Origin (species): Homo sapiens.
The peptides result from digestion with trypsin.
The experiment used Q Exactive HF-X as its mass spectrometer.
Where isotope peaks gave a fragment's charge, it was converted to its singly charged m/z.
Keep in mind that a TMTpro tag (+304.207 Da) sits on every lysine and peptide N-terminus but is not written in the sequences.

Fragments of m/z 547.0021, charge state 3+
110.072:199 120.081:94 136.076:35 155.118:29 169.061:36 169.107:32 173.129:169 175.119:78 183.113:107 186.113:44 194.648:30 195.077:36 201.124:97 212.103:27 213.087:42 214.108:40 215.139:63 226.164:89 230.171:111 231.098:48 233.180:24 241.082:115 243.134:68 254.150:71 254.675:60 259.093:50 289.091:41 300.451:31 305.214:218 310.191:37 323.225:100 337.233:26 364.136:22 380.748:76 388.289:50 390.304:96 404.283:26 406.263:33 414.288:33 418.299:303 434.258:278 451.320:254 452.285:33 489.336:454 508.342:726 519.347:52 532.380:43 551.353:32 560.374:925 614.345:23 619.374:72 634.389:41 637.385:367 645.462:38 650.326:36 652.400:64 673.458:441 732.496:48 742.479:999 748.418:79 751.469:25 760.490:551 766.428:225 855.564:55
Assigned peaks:
| m/z | ion |
|---|---|
| 451.320 | y1 |
| 226.164 | y1 2+ |
| 508.342 | y2 |
| 254.675 | y2 2+ |
| 637.385 | y3 |
| 766.428 | y4 |
| 418.299 | b1 |
| 489.336 | b2 |
| 560.374 | b3 |
| 673.458 | b4 |
| 760.490 | b5 |
| 619.374 | y3-H2O |
| 310.191 | y3-H2O 2+ |
| 748.418 | y4-H2O |
| 742.479 | b5-H2O |
| 855.564 | b6-H2O |
| 390.304 | a1 |
| 532.380 | a3 |
| 645.462 | a4 |
| 732.496 | a5 |
| 173.129 | internal-LS-CO |
| 183.113 | internal-LS-H2O |
| 201.124 | internal-LS |
| 215.139 | internal-IE-CO |
| 231.098 | internal-EE-CO |
| 241.082 | internal-EE-H2O |
| 243.134 | internal-IE |
| 259.093 | internal-EE |
| 305.214 | intact tag |
Suggested sequence: LAALSIEEGK
Probability correct: 99%
Competing matches: none
Chemical formula: C61[13C]14H129N13[15N]4O22 | Calculated mass: 1637.9849 Da | Mass error: -0.3 ppm | Share of listed intensity explained: 78% | Cleavages seen: 9 of 9 | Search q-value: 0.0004 | Protein: Laminin subunit alpha-4 (LAMA4, Q16363) | Position in protein: 286-295 | Species: Homo sapiens | Measured neutral mass: 1637.984 Da